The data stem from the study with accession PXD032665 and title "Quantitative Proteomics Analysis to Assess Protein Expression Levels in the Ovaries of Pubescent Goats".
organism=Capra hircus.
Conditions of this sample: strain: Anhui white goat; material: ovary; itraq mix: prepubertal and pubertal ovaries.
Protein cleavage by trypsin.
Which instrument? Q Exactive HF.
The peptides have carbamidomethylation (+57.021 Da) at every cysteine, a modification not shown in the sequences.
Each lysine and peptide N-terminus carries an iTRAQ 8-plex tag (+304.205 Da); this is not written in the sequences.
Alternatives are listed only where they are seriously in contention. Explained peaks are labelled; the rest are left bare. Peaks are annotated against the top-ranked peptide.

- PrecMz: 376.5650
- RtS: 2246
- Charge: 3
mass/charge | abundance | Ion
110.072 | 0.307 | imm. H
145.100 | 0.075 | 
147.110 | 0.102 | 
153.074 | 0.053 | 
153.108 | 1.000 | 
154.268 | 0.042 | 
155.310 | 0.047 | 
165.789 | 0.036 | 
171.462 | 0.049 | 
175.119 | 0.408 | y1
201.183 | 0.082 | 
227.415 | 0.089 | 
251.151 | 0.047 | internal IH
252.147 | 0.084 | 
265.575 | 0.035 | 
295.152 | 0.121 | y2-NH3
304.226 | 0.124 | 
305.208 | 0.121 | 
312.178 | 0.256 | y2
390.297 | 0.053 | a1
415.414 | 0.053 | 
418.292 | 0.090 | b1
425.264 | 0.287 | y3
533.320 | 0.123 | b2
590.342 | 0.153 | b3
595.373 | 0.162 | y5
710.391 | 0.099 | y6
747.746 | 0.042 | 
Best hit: LDGLIHR
Probability: 99%
Close rivals: none
Theoretical neutral mass: 1126.6765 Da
Matched intensity: 51%
Bonds covered: 6 of 6
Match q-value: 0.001
From protein: Integrator complex subunit 1 (INTS1, A0A452E8N0)
Residues: 1946-1952
Measured neutral mass: 1126.673 Da
Residues the ladder does not order: none